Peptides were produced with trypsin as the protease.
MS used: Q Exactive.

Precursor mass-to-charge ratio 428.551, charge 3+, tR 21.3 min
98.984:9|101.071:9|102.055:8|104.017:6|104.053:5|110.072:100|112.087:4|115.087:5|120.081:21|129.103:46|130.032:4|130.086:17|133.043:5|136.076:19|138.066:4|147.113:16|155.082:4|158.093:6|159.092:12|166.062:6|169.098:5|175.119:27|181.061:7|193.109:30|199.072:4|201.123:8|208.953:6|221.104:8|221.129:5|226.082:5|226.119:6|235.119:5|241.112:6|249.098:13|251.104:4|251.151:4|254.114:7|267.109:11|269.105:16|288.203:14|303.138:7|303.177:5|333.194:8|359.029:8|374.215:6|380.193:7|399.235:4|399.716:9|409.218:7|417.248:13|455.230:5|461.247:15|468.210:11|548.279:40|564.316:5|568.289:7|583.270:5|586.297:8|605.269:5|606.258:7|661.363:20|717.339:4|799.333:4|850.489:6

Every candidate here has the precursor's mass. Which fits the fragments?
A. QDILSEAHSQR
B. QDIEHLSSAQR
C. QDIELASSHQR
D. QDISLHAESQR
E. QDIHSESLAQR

Answer: B
b and y ions that find a matching peak: 2 for A, 7 for B, 3 for C, 2 for D and 3 for E.

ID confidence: confident, 99%
Interpreted peaks: a1 = 101.071, imm E = 102.055, imm H = 110.072, imm R-NH3 = 112.087, y1-NH3 = 158.093, y1 = 175.119, b2-H2O = 226.082, b5-H2O 2+ = 303.138, y2 = 303.177, y3 = 374.215, int(IEH) = 380.193, y7 2+ = 399.716, y8-H2O 2+ = 455.230, y4 = 461.247, b4-H2O = 468.210, y5 = 548.279, b5-H2O = 605.269, b5-NH3 = 606.258, y6 = 661.363